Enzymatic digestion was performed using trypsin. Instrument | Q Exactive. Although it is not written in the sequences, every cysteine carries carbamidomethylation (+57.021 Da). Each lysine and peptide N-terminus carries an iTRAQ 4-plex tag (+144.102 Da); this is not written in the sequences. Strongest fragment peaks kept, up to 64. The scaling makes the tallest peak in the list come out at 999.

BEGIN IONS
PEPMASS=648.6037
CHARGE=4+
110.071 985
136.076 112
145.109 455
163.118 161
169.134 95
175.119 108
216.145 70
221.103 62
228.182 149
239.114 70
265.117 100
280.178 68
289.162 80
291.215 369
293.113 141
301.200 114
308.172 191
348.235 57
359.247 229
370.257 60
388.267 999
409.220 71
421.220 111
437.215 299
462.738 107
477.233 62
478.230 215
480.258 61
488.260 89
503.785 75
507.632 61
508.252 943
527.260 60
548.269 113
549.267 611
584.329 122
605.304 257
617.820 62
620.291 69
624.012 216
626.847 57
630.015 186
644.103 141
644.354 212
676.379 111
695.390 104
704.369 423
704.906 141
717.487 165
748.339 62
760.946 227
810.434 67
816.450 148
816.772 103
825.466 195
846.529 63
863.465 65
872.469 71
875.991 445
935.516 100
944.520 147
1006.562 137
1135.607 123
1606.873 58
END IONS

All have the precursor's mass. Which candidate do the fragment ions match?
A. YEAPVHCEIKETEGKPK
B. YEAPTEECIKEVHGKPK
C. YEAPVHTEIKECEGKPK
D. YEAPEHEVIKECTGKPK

Chosen: C (YEAPVHTEIKECEGKPK). b and y ions matched to peaks: 16 for A, 9 for B, 22 for C and 9 for D.

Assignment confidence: confident
Labelled peaks: 388.267 [y2]; 110.071 [imm H]; 508.252 [b3]; 145.109 [intact tag]; 875.991 [y11++]; 704.369 [b5]; 291.215 [y1]; 437.215 [b2]; 605.304 [b4]; 359.247 [y4++]; 760.946 [y9++]; 644.354 [parent-NH3++++]; 825.466 [y10++]; 308.172 [b1]; 630.015 [y12+++]; 717.487 [y4]; 944.520 [y12++]; 644.103 [parent-H2O++++]; 1006.562 [y6]; 1135.607 [y7]; 584.329 [y11+++]; 136.076 [imm Y]; 421.220 [b6++]; 676.379 [a5]; 462.738 [b7-H2O++]; 695.390 [y14+++]; 935.516 [y12-H2O++]; 503.785 [y6++]; 409.220 [a2]; 239.114 [int HT]; 280.178 [a1]; 846.529 [y5]; 221.103 [int HT-H2O]; 480.258 [a3]; 507.632 [y9+++]; 370.257 [y2-H2O]; 527.260 [b8-H2O++]